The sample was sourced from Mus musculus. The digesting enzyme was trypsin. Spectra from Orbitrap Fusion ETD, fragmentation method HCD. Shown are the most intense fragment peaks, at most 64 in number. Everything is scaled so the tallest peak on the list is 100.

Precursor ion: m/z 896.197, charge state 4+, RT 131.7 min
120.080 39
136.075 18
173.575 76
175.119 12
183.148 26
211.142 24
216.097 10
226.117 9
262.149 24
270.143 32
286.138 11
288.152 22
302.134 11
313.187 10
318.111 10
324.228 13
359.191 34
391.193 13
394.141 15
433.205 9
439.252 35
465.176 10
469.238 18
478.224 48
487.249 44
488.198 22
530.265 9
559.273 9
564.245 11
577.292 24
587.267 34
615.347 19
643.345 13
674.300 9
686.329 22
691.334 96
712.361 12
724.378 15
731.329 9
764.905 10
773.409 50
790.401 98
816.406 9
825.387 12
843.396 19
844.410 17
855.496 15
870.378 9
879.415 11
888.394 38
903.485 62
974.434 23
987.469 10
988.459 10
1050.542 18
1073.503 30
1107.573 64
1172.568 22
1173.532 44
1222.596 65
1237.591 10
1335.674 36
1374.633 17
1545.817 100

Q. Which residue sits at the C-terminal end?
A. It is arginine (R).

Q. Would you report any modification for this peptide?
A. No, none to report.

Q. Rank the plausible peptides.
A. SSLAQPQMMVVSDVADMFVPLLDGFLVNVSESR (99%)

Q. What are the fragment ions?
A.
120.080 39 immonium F
136.075 18 unassigned
173.575 76 unassigned
175.119 12 y1
183.148 26 int. PL-28
211.142 24 int. PL
216.097 10 unassigned
226.117 9 int. QP
262.149 24 y2
270.143 32 b3-18
286.138 11 int. DVA
288.152 22 b3
302.134 11 int. VSD
313.187 10 int. LAQ
318.111 10 int. ADM
324.228 13 int. PLL
359.191 34 b4
391.193 13 y3
394.141 15 int. DMF
433.205 9 int. LDGF
439.252 35 int. PLLD
465.176 10 int. ADMF
469.238 18 b5-18
478.224 48 y4
487.249 44 b5
488.198 22 int. PQMM
530.265 9 unassigned
559.273 9 y5-18
564.245 11 unassigned
577.292 24 y5
587.267 34 int. PQMMV
615.347 19 unassigned
643.345 13 int. PLLDGF
674.300 9 y6-17
686.329 22 int. PQMMVV
691.334 96 y6
712.361 12 b7
724.378 15 unassigned
731.329 9 unassigned
764.905 10 y14-17(2+)
773.409 50 y14(2+)
790.401 98 y7
816.406 9 unassigned
825.387 12 b8-18
843.396 19 b8
844.410 17 unassigned
855.496 15 unassigned
870.378 9 unassigned
879.415 11 unassigned
888.394 38 unassigned
903.485 62 y8
974.434 23 b9
987.469 10 unassigned
988.459 10 unassigned
1050.542 18 y9
1073.503 30 b10
1107.573 64 y10
1172.568 22 b11
1173.532 44 unassigned
1222.596 65 y11
1237.591 10 unassigned
1335.674 36 y12
1374.633 17 b13
1545.817 100 y14

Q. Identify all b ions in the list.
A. b3, b4, b5, b7, b8, b9, b10, b11 and b13.

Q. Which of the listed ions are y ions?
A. y1, y2, y3, y4, y5, y6, y7, y8, y9, y10, y11, y12 and y14.

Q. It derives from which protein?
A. SEC24 homolog C, COPII coat complex component (Sec24c, G3X972), residues 565 to 597.

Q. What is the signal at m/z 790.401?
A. The peak at m/z 790.401 is assigned to y7, which represents the last 7 residues (VNVSESR), charge 1+.